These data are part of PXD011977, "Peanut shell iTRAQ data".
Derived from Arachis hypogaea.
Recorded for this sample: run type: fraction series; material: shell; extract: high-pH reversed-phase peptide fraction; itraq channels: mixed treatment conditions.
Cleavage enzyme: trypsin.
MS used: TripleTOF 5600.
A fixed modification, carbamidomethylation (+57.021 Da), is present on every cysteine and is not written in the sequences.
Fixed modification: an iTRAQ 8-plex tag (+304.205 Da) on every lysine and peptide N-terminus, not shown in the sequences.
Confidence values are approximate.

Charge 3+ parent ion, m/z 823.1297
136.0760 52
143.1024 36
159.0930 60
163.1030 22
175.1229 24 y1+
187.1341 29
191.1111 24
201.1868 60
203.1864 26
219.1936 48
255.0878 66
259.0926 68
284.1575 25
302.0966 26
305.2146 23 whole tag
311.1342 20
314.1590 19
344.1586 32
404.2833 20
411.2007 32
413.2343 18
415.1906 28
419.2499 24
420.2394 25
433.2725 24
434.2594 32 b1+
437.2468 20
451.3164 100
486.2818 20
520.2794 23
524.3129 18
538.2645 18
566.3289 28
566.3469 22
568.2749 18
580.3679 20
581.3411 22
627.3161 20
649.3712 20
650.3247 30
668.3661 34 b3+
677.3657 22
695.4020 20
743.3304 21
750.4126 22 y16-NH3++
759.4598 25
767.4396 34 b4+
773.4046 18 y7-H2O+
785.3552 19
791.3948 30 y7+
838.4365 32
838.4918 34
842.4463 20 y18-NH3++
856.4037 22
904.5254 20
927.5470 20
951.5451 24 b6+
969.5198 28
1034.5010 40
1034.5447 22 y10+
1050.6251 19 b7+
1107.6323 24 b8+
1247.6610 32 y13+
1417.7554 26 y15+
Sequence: EFSVAIVGIGGVGSVAAEMLTR
Posterior probability: 90%
Intensity explained: 21%